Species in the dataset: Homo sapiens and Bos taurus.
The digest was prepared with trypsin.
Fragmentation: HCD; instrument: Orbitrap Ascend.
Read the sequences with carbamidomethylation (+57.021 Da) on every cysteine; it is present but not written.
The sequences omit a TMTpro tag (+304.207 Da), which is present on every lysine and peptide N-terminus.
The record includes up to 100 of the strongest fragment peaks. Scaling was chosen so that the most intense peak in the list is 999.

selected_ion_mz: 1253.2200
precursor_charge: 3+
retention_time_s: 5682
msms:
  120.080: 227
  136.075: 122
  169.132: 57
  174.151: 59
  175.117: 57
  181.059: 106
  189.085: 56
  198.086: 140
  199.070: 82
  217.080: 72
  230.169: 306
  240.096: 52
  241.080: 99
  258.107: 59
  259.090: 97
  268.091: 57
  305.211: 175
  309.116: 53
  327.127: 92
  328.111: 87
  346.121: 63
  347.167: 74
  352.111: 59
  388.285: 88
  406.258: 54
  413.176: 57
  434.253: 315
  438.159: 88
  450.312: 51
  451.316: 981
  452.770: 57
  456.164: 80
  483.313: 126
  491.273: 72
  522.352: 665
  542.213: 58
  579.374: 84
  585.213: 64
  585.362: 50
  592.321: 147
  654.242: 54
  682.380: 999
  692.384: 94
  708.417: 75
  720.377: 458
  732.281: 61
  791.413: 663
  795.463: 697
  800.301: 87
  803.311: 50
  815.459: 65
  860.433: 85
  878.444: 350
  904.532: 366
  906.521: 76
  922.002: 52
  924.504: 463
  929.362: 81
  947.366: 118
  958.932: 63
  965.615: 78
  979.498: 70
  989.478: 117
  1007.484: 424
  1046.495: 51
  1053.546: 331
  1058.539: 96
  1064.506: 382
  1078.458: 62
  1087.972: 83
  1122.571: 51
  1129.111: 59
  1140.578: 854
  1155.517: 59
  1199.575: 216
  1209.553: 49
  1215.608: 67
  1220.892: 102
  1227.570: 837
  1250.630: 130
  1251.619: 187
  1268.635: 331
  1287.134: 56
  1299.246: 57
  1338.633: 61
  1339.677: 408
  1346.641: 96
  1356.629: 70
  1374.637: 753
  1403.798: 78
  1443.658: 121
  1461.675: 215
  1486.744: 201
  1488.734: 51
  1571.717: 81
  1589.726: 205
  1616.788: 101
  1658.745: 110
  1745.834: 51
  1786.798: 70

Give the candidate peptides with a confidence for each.
- EGTQASEGYFSQS[Phospho]QEEEFAQSEELCAK (prob. 0.98)

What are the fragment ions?
120.080 F immonium, 136.075 Y immonium, 189.085 internal-SE-CO, 199.070 internal-SE-H2O, 217.080 internal-SE, 240.096 internal-QE-H2O, 241.080 internal-EE-H2O, 258.107 internal-QE, 259.090 internal-EE, 305.211 intact tag, 328.111 internal-SEE-H2O, 346.121 internal-SEE, 347.167 internal-FAQ, 406.258 a1, 434.253 b1, 451.316 y1, 491.273 b2, 522.352 y2, 592.321 b3, 682.380 y3, 692.384 a4, 720.377 b4, 791.413 b5, 795.463 y4, 860.433 b6-H2O, 878.444 b6, 924.504 y5, 979.498 a7, 989.478 b7-H2O, 1007.484 b7, 1046.495 b8-H2O, 1053.546 y6, 1064.506 b8, 1122.571 y7-H2O, 1140.578 y7, 1199.575 a9, 1209.553 b9-H2O, 1227.570 b9, 1250.630 y8-H2O, 1251.619 y8-NH3, 1268.635 y8, 1339.677 y9, 1346.641 a10, 1356.629 b10-H2O, 1374.637 b10, 1443.658 b11-H2O, 1461.675 b11, 1486.744 y10, 1571.717 b12-H2O, 1589.726 b12, 1658.745 b13-H3PO4, 1786.798 b14-H3PO4

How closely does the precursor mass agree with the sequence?
Error in ppm: -6.7 (calculated m/z 1253.2285).

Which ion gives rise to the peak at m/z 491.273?
You are looking at b2 at m/z 491.273, which corresponds to the first 2 residues (EG), charge 1+.

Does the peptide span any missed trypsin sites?
Missed sites: 0.

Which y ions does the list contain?
y1, y2, y3, y4, y5, y6, y7, y8, y9 and y10.